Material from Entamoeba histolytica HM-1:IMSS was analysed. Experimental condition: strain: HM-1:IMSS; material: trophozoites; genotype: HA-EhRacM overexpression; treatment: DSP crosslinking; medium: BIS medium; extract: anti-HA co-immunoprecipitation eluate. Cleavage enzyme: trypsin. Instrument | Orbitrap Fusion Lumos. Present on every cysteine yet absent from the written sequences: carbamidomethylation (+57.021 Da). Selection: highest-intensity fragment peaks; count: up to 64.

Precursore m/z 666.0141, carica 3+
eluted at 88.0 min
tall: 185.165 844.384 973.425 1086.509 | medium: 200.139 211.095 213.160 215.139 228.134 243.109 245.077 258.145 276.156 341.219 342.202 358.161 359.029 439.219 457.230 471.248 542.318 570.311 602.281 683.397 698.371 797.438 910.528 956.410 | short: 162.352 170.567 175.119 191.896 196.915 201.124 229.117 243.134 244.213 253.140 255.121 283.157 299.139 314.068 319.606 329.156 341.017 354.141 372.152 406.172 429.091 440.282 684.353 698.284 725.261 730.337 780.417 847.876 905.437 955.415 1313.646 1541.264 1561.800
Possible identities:
1. VIEDIINLLENQYYEK 0.99
Modified residues: none | Chemical formula: C91H142N20O30 | Calculated monoisotopic mass: 1995.0201 Da | Share of listed intensity explained: 76% | Backbone bonds with an ion: 13 of 15 | Organism: Entamoeba histolytica | Precursor neutral mass: 1995.020 Da | Stretches of unproven order: V1-I2, E15-K16
Assignments:
- a2+, 185.165
- int. IN-CO, 200.139
- int. DI-CO, 201.124
- b2+, 213.160
- int. IE-CO, 215.139
- int. IN, 228.134
- int. DI, 229.117
- int. NQ, 243.109
- int. IE, 243.134
- int. ED, 245.077
- y2-H2O+, 258.145
- y2+, 276.156
- int. IIN, 341.219
- b3+, 342.202
- int. ENQ-H2O, 354.141
- int. IED, 358.161
- int. ENQ, 372.152
- int. NQY, 406.172
- y3+, 439.219
- b4+, 457.230
- int. IEDI, 471.248
- a5+, 542.318
- b5+, 570.311
- y4+, 602.281
- b6+, 683.397
- y5+, 730.337
- b7-NH3+, 780.417
- b7+, 797.438
- y6+, 844.384
- b8+, 910.528
- y7-H2O+, 955.415
- y7+, 973.425
- y8+, 1086.509
- y10+, 1313.646